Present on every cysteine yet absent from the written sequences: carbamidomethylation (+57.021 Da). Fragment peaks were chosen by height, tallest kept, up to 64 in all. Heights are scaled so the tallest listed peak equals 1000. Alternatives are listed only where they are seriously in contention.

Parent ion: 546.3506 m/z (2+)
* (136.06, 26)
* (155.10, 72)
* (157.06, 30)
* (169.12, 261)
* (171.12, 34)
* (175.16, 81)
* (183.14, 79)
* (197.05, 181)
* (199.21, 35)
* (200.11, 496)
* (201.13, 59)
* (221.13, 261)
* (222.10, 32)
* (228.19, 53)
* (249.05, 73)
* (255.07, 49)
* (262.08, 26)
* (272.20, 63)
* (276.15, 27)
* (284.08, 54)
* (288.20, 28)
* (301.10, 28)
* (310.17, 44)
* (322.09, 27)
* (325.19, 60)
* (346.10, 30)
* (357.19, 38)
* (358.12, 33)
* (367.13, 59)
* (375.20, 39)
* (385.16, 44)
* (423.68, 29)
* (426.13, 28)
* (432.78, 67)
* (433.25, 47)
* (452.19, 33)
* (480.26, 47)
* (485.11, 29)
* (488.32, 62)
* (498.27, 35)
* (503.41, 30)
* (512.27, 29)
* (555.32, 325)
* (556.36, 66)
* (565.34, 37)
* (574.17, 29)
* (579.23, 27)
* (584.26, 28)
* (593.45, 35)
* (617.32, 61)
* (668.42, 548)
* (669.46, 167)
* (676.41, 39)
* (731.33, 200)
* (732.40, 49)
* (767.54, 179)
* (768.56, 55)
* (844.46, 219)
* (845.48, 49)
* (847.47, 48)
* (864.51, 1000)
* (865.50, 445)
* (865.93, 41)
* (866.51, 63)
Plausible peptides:
- NIPVLGILPR	99%
Modifications: none
Monoisotopic mass: 1090.6863 Da
Intensity explained: 56%
Backbone bonds with an ion: 8 of 9
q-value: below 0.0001
Species: Trichodesmium erythraeum
Peak identities:
* 864.51 = y8
* 668.42 = y6
* 200.11 = a2
* 865.50 = y8 isotope
* 555.32 = y5
* 767.54 = y7
* 669.46 = y6 isotope
* 175.16 = y1
* 556.36 = y5 isotope
* 272.20 = y2
* 325.19 = b3
* 768.56 = y7 isotope
* 228.19 = b2
* 385.16 = y3
* 498.27 = y4
* 157.06 = y1-H2O

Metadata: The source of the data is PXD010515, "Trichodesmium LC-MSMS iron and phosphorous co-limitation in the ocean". Organism of origin: Trichodesmium erythraeum IMS101. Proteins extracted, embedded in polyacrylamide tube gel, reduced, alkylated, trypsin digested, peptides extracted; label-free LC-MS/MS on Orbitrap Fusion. The sample: strain: IMS101. Enzymatic digestion was performed using trypsin. The spectra were recorded on Orbitrap Fusion. MS2 resolution: low (0.5 m/z tolerance).